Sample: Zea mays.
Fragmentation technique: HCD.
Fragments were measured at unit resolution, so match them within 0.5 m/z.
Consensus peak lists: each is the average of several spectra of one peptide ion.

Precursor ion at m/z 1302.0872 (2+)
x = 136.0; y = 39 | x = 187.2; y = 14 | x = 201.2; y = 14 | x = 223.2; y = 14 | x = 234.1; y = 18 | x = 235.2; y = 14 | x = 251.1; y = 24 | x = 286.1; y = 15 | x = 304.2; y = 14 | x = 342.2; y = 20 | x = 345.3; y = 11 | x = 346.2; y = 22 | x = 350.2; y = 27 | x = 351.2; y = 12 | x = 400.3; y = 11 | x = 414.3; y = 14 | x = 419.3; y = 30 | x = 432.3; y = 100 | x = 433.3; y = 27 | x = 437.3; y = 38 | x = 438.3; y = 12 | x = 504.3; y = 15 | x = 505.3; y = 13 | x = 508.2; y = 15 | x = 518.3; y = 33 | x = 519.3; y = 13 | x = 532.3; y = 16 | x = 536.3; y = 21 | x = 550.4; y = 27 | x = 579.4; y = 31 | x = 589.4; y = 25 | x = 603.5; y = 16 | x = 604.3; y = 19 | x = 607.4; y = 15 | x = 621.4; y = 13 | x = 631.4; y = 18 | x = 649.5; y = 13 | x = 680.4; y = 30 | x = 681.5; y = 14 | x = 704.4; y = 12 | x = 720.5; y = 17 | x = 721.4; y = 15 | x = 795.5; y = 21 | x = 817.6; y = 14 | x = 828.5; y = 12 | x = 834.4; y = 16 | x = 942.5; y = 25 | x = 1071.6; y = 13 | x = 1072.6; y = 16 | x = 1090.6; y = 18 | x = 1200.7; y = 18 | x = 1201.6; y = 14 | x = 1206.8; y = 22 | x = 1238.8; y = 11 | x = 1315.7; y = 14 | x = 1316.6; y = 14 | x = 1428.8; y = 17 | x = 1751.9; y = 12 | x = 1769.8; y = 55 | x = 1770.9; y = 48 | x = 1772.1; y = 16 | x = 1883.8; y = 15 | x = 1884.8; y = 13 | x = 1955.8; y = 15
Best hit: ISYADVANPDELDEEFDTFPTSK, probability 99%
Modified residues: none
Theoretical neutral mass: 2602.1599 Da
Residues the ladder does not order: I1-S2, Y3-D5, P9-E11, P20-T21, S22-K23
Annotation:
234.1  y2
432.3  y4
579.4  y5
680.4  y6
795.5  y7
942.5  y8
1071.6  y9
1200.7  y10
1315.7  y11
1428.8  y12
1769.8  y15
1883.8  y16
201.2  b2
550.4  b5
649.5  b6
720.5  b7
834.4  b8
414.3  y4-H2O
1751.9  y15-H2O
346.2  b3-H2O
532.3  b5-H2O
631.4  b6-H2O
621.4  a6
136.0  Y immonium
433.3  y4 iso1
681.5  y6 iso1
1201.6  y10 iso1
1316.6  y11 iso1
1770.9  y15 iso1
1884.8  y16 iso1